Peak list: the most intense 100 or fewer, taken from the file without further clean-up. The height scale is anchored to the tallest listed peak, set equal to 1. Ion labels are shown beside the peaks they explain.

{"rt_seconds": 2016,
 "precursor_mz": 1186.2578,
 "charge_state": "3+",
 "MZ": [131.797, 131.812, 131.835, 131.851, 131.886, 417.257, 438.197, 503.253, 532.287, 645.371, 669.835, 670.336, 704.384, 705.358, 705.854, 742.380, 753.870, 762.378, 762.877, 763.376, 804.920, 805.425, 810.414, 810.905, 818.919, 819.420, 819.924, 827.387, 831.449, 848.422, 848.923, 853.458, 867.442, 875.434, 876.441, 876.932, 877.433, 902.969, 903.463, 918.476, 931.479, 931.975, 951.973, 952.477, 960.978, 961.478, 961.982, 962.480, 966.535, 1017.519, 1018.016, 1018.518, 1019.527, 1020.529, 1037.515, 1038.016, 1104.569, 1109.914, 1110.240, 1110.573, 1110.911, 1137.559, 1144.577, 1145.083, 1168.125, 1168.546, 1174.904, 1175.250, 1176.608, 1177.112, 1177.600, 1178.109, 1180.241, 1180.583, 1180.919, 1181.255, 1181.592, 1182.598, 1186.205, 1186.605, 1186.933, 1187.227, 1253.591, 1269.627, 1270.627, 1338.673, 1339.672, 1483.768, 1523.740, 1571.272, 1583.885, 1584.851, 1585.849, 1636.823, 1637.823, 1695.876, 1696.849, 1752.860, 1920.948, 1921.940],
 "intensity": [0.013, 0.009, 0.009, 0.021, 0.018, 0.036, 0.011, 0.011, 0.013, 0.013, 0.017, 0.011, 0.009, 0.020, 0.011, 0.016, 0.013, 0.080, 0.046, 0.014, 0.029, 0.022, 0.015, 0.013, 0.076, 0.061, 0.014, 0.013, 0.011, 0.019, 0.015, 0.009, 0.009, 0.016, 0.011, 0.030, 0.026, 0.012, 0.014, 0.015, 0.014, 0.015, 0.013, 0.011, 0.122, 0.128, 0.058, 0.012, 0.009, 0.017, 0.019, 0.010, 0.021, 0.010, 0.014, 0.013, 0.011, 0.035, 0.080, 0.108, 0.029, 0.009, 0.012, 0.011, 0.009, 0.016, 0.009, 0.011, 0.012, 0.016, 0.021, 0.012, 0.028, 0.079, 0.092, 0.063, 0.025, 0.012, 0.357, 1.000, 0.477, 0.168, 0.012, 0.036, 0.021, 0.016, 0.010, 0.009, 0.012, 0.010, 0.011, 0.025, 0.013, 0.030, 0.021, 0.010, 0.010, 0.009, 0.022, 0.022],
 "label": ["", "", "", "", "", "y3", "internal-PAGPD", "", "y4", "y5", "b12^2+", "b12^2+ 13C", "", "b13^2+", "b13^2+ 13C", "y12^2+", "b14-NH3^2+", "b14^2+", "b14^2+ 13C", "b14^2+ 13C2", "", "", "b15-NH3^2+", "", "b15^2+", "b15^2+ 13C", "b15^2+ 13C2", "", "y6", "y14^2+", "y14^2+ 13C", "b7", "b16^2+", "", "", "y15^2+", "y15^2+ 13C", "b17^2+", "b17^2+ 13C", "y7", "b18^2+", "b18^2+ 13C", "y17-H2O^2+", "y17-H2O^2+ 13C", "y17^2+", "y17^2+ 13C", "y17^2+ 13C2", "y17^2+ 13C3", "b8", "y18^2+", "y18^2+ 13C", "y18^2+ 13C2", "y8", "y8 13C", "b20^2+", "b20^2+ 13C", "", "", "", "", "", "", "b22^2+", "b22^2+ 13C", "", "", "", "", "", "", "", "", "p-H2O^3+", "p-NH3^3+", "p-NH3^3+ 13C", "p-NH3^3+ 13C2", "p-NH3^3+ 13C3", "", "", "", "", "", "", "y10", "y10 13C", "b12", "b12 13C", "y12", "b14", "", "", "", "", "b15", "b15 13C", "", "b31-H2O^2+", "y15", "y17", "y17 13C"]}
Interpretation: NDKRPEILGAEDANLPAGPDTISYTSWLDNRK (very high)
PTMs: none
Molecular formula: C154H242N44O53
Mass error: -2.2 ppm
Matched intensity: 38%
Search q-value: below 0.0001
Order taken from the database: N1-I7, G9-D12, P19-D20, T21-I22, S23-Y24, N30-K32

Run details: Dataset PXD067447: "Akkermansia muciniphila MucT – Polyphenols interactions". The sample is from Akkermansia muciniphila ATCC BAA-835. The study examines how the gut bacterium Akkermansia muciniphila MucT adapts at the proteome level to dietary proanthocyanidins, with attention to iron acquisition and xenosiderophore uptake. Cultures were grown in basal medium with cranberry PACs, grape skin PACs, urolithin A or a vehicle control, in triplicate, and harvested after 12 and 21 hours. Conditions of this sample: strain: MucT (ATCC BAA-835); material: cells; medium: basal medium; treatment: vehicle control; time: 21 h. Proteolysis was carried out with trypsin. Data were collected with HCD fragmentation on Orbitrap Exploris 480.